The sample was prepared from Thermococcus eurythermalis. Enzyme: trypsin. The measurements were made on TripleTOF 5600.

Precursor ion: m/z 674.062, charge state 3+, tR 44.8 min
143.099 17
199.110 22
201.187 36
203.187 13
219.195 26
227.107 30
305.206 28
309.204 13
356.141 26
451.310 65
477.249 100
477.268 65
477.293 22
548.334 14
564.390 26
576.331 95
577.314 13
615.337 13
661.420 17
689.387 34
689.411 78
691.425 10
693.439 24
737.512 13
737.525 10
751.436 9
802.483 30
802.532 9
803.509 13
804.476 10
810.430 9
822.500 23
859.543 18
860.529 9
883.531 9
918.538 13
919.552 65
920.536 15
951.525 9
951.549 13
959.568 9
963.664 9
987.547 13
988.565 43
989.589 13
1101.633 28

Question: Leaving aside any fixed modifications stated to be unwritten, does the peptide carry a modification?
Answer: Yes, it bears an iTRAQ 8-plex tag on the N-terminus and an iTRAQ 8-plex tag on K13.

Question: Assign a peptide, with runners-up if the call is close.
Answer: (itraq8)-GDVILGELPEEIK(itraq8) 99%

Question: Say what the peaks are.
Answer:
int. PE-28	199.110
int. PE	227.107
int. PEE	356.141
y1	451.310
b2	477.268
a3	548.334
y2	564.390
b3	576.331
a4	661.420
b4	689.411
y3	693.439
b5	802.483
y4-18	804.476
y4	822.500
b6	859.543
y5	919.552
b7	988.565
b8	1101.633

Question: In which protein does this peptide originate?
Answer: Indolepyruvate oxidoreductase subunit IorA (TEU_00505, A0A097QR43), residues 184 to 196.

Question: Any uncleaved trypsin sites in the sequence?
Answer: Count: 0.

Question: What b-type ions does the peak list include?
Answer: b2, b3, b4, b5, b6, b7 and b8.

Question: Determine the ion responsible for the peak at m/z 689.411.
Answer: m/z 689.411 is labelled b4, which refers to the first 4 residues (GDVI), charge 1+.